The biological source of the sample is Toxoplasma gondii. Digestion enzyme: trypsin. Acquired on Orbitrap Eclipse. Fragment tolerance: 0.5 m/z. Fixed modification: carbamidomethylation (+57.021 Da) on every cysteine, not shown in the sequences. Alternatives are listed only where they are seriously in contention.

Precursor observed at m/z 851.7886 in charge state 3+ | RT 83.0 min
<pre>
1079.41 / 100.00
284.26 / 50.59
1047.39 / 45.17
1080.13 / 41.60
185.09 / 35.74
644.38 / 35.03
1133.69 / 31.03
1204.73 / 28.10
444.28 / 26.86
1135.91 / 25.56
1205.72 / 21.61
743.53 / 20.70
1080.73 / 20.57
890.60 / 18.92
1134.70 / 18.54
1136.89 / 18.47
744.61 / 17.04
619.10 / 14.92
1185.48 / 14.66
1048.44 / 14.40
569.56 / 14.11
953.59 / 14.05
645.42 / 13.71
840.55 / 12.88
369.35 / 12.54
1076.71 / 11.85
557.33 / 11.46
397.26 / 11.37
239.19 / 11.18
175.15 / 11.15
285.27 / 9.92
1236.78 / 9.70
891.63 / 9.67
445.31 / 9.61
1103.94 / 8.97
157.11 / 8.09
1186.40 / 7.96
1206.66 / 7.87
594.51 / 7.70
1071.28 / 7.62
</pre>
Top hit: LAVLPQRPDM[Oxidation]VIAGGEFVSLPGDR
Estimated probability: 99%
Modifications: oxidation on M10 | Precursor error: +0.7 ppm | Share of listed intensity explained: 70% | Bond coverage: 14 of 23 | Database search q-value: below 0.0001 | Taxon: Toxoplasma gondii | Precursor neutral mass: 2552.344 Da
Assigned peaks: 1079.41 y20²⁺ | 284.26 b3 | 185.09 b2 | 644.38 y6 | 1133.69 y11 | 1204.73 y12 | 444.28 y4 | 1135.91 y21²⁺ | 1205.72 y12 13C | 743.53 y7 | 890.60 y8 | 1134.70 y11 13C | 619.10 b11²⁺ | 1185.48 y22²⁺ | 569.56 b10²⁺ | 645.42 y6 13C | 369.35 a4 | 1076.71 y10 | 557.33 y5 | 397.26 b4 | 175.15 y1 | 1236.78 b11 | 891.63 y8 13C | 445.31 y4 13C | 157.11 y1-H2O or a2